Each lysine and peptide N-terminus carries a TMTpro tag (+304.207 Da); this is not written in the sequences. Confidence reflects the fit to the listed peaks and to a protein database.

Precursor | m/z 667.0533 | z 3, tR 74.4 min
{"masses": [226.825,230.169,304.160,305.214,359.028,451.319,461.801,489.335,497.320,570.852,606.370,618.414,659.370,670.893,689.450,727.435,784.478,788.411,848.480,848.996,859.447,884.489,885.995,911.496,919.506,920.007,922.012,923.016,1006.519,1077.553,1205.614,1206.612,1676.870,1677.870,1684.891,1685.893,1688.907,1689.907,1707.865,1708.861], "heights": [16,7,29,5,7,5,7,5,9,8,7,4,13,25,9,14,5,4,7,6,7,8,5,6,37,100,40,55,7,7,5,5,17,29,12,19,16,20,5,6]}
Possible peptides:
1. GKQAFAELLEER (0.99)
Modifications: only the fixed ones; Intensity explained: 25%; Bond coverage: 8 of 11; Precursor neutral mass: 1998.138 Da; Residues the ladder does not order: G1-K2, L9-E10, E11-R12
Peak annotations: y2+ = 304.160, b7++ = 670.893, b8++ = 727.435, y5+ = 659.370, b4++ = 497.320, b5++ = 570.852, b6++ = 606.370, y8+ = 1006.519, y7+ = 859.447, y9+ = 1077.553, b3++ = 461.801, cleaved tag = 305.214, y10+ isotope = 1206.612, y10+ = 1205.614, y6+ = 788.411

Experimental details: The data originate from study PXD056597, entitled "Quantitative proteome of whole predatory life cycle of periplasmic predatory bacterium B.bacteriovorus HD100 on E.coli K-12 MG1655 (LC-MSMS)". The sample was obtained from Bdellovibrio bacteriovorus HD100. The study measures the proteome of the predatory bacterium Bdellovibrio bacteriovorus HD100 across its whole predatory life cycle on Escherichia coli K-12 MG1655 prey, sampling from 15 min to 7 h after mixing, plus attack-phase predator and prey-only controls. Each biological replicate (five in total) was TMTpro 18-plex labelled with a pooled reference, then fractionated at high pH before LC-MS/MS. Recorded for this sample: strain: HD100 and K-12 MG1655; material: cell pellet; genotype: wild type; medium: Ca/HEPES buffer. Protein cleavage by trypsin. Instrument of acquisition: Orbitrap Fusion Lumos.